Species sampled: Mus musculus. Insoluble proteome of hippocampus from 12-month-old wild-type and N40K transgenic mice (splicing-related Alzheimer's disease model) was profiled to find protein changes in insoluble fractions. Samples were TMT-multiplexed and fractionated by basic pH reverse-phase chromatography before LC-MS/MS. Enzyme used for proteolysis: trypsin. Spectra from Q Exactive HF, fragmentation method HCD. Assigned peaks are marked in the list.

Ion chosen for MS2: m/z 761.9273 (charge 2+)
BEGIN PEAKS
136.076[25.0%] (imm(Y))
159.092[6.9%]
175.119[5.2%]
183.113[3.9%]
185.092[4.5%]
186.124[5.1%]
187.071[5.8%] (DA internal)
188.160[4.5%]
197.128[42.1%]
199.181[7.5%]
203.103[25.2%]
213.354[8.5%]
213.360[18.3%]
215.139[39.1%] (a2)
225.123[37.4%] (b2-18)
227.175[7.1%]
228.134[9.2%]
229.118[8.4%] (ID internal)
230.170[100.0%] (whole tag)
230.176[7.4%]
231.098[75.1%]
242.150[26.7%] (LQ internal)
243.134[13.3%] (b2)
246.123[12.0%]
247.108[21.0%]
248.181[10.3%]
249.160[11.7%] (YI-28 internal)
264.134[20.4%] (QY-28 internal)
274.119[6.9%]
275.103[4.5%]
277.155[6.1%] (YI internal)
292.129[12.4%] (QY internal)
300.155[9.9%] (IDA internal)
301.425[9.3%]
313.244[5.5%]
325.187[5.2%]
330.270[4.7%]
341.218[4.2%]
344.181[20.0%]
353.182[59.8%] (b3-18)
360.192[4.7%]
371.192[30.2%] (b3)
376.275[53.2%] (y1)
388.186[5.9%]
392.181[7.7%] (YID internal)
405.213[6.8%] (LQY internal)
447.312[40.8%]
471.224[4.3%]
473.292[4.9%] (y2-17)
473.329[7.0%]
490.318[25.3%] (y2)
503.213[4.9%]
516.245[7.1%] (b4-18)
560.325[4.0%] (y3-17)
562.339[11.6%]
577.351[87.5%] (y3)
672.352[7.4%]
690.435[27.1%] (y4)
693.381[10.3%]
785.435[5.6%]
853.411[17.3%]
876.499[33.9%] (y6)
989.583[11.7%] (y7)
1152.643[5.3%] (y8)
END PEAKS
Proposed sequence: ELQYIDAISNK[+229.1629]
Posterior probability: 0.90
Modified residues: a TMT 6/10/11-plex tag on K11 | Calculated mass: 1521.8242 Da | Precursor error: +10.4 ppm | Matched intensity: 60% | Backbone bonds with an ion: 8 of 10 | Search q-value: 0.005 | Precursor neutral mass: 1521.840 Da | Order taken from the database: E1-L2, D6-A7